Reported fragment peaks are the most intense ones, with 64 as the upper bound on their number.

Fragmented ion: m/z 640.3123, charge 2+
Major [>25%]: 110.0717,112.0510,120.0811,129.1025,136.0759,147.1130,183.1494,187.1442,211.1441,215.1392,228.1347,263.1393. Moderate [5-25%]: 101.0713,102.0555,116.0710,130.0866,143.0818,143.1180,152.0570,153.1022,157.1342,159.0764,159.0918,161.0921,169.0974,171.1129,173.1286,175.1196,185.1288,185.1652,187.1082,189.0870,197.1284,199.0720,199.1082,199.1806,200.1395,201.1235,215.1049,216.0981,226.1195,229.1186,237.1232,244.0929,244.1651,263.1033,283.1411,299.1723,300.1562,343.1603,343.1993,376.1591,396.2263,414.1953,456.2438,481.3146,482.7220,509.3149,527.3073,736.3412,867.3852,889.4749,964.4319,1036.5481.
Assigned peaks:
imm. H	110.0717
imm. F	120.0811
imm. Y	136.0759
a(2)	187.1442
b(2)-H2O	197.1284
b(2)	215.1392
y(3)	376.1591
y(9)^2+	482.7220
y(7)	736.3412
y(8)	867.3852
y(9)	964.4319
Best match: TITPMGGFVHYG [75%]; or anything else [25%]

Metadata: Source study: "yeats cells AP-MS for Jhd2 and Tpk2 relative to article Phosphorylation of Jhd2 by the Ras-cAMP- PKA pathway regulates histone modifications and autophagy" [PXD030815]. This one is from Saccharomyces cerevisiae. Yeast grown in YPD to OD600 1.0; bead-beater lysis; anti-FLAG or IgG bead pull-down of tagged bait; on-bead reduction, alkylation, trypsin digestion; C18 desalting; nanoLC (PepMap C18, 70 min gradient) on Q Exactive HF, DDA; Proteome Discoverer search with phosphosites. The sample: material: affinity-purified protein complexes from cell lysate; medium: YPD rich medium; time: grown to OD600 1.0; extract: anti-FLAG or IgG bead affinity purification, on-bead trypsin digest. Proteins were digested with trypsin. Fragmentation: HCD; instrument: Q Exactive HF.